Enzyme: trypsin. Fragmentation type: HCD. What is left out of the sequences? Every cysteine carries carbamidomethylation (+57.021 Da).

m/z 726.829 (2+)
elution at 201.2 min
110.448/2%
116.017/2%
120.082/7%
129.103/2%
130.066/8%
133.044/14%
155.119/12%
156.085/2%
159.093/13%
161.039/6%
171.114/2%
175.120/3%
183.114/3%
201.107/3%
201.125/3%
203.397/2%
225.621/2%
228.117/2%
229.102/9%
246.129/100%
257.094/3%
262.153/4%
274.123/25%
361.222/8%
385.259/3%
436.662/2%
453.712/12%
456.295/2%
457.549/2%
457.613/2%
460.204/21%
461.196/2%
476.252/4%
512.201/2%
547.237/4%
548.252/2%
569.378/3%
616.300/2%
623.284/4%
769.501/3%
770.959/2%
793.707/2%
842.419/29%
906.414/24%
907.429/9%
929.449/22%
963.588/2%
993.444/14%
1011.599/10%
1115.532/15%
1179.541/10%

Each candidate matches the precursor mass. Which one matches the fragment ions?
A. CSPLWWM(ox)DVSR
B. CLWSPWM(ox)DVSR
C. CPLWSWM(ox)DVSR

CLWSPWM(ox)DVSR, choice B. Matched b and y ions per candidate: 5 for A, 12 for B and 5 for C.

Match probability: 99%
Annotated peaks: 133.04 = a1 | 159.09 = imm W | 175.12 = y1 | 246.13 = a2 | 262.15 = y2 | 274.12 = b2 | 361.22 = y3 | 453.71 = y7++ | 460.20 = b3 | 476.25 = y4 | 547.24 = b4 | 623.28 = y5 | 842.42 = y7-CH4SO | 906.41 = y7 | 929.45 = y8-CH4SO | 993.44 = y8 | 1115.53 = y9-CH4SO | 1179.54 = y9